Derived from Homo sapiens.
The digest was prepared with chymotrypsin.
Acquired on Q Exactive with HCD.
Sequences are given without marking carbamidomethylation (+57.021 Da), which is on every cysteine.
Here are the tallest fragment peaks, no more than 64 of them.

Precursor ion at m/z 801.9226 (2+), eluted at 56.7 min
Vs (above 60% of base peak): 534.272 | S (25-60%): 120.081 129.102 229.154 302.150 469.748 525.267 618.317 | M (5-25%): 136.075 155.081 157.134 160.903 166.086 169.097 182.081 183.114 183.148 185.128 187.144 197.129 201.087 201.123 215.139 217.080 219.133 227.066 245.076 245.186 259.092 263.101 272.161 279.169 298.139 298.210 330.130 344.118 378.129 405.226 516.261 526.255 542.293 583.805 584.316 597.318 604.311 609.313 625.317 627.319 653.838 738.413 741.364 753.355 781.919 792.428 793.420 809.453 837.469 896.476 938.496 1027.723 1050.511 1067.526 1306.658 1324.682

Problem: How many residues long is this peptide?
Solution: 15 residues.

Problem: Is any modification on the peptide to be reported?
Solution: No, nothing to report.

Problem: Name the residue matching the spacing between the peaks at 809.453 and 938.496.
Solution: The peaks are 129.043 apart, matching glutamate (E) with residue mass 129.043.

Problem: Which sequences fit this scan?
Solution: QAKDVPVAEEVSALF
Est. probability: 0.99
Competing matches: nothing close

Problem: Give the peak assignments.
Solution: 120.081 = immonium F | 157.134 = int(AL-28) | 166.086 = y1 | 185.128 = int(AL) | 197.129 = int(VP) | 201.087 = int(AE) | 259.092 = int(EE) | 272.161 = int(SAL) | 279.169 = y2 | 330.130 = int(AEE) | 405.226 = b8^2 | 469.748 = b9^2 | 525.267 = b5-17 | 534.272 = b10^2 | 542.293 = b5 | 583.805 = b11^2 | 618.317 = b12-18^2 | 625.317 = int(PVAEEV) | 627.319 = b12^2 | 653.838 = b13-18^2 | 738.413 = b7 | 792.428 = b8-17 | 793.420 = precursor-17^2 | 809.453 = b8 | 938.496 = b9 | 1050.511 = b10-17 | 1067.526 = b10 | 1306.658 = b13-18 | 1324.682 = b13

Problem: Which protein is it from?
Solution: AP-3 complex subunit delta-1 (AP3D1, O14617), residues 586 to 600.

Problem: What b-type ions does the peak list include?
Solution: b5, b7, b8, b9, b10, b11, b12 and b13.

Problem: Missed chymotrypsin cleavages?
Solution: Yes, 1; the enzyme did not cut after L14.